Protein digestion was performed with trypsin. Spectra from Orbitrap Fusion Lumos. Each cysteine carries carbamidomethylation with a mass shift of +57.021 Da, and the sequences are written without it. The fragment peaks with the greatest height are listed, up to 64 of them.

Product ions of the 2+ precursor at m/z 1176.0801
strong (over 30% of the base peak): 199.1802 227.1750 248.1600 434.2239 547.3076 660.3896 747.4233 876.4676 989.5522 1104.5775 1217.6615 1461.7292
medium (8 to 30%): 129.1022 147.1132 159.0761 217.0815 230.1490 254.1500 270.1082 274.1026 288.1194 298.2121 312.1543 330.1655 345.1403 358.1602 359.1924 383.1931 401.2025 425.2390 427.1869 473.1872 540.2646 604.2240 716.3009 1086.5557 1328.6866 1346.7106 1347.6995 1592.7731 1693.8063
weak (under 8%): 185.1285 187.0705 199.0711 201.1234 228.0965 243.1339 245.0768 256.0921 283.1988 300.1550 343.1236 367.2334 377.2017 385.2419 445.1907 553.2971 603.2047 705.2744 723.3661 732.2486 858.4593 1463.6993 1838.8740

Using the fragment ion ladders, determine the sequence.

With m/z 1176.0801 and charge 2+, the precursor has a neutral mass of 2350.146 Da.

Beginning at water plus a proton (19.018), read the y ions from the C-terminus:
y1 147.1132: +128.0954 = K
y2 248.1600: +101.0468 = T
y3 377.2017: +129.0417 = E
y4 434.2239: +57.0222 = G
y5 547.3076: +113.0837 = L/I
y6 660.3896: +113.0820 = L/I
y7 747.4233: +87.0337 = S
y8 876.4676: +129.0443 = E
y9 989.5522: +113.0846 = L/I
y10 1104.5775: +115.0253 = D
y11 1217.6615: +113.0840 = L/I
y12 1346.7106: +129.0491 = E
y13 1461.7292: +115.0186 = D
y14 1592.7731: +131.0439 = M
y15 1693.8063: +101.0332 = T
Last y ion to MH+: 657.35 = a gap that this step does not resolve

b-ion series, N-terminus onward, starting at 1.007 (a proton):
b2 227.1750: +226.1677 = tentatively L/I + L/I
b3 298.2121: +71.0371 = A
b4 385.2419: +87.0298 = S

b 385.2419 plus y 1693.8063 differs from the neutral mass plus two protons by 273.11 = perhaps C(+57.02) + L/I, or S + W (order unknown)

So far the sequence reads {226.1677}AS{273.11}TMDELDLESLLGETK, with masses in place of the unread parts. L is written for L/I.

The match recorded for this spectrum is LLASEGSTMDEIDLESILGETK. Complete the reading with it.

226.1677: LL, 226.168 by calculation
273.11: EGS, 273.096 by calculation
Its calculated mass is 2350.146 Da, and the precursor gives 2350.146.

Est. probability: 99%
Fragment annotation: 129.1022 = y1-H2O, 147.1132 = y1, 159.0761 = internal AS, 185.1285 = internal LA, 187.0705 = internal EG, 199.0711 = internal SE-H2O, 199.1802 = a2, 201.1234 = internal SI, 217.0815 = internal SE, 227.1750 = b2, 230.1490 = y2-H2O, 243.1339 = internal EI, 245.0768 = internal DE, 248.1600 = y2, 256.0921 = internal SEG-H2O, 270.1082 = internal ASE-H2O, 274.1026 = internal SEG, 288.1194 = internal ASE, 298.2121 = b3, 300.1550 = internal LGE, 312.1543 = internal LES-H2O, 330.1655 = internal LES, 345.1403 = internal ASEG, 358.1602 = internal DEI, 359.1924 = y3-H2O, 367.2334 = b4-H2O, 377.2017 = y3, 385.2419 = b4, 401.2025 = internal LASE, 434.2239 = y4, 445.1907 = internal DLES, 473.1872 = internal DEID, 547.3076 = y5, 553.2971 = b6-H2O, 660.3896 = y6, 747.4233 = y7, 858.4593 = y8-H2O, 876.4676 = y8, 989.5522 = y9, 1086.5557 = y10-H2O, 1104.5775 = y10, 1217.6615 = y11, 1328.6866 = y12-H2O, 1346.7106 = y12, 1461.7292 = y13, 1592.7731 = y14, 1693.8063 = y15